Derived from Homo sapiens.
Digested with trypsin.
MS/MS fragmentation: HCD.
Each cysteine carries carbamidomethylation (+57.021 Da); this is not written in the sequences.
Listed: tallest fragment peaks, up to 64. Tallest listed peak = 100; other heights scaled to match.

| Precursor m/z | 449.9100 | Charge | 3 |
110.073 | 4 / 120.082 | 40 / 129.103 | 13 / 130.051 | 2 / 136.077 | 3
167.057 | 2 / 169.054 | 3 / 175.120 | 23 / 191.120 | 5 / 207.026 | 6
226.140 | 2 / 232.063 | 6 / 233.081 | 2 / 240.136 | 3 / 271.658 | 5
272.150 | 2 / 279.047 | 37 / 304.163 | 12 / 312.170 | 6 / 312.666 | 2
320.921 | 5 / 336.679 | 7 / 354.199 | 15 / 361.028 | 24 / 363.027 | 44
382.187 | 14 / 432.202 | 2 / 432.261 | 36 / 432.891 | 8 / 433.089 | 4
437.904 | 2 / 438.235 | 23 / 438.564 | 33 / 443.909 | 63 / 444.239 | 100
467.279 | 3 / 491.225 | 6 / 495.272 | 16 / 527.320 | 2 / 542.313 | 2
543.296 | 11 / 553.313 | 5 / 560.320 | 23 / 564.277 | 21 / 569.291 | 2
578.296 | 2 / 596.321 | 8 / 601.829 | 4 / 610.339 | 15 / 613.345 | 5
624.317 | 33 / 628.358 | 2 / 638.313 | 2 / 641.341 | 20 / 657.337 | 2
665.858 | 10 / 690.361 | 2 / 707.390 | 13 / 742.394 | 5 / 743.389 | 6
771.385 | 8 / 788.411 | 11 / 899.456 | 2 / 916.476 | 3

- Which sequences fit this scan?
  QNRLEFQKER 90%

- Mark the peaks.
  y1: 175.120
y2: 304.163
y3: 432.261
y4: 560.320
y5: 707.390
y5^2: 354.199
y8^2: 553.313
y9^2: 610.339
b5: 641.341
b6: 788.411
b7: 916.476
y4-H2O: 542.313
y4-NH3: 543.296
y4-H2O^2: 271.658
y4-NH3^2: 272.150
y5-NH3: 690.361
b3-NH3: 382.187
b4-NH3: 495.272
b5-NH3: 624.317
b5-H2O^2: 312.170
b6-NH3: 771.385
a5: 613.345
parent-H2O^3: 443.909
parent-NH3^3: 444.239
F immonium: 120.082

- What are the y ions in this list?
  y1, y2, y3, y4, y5, y8 and y9.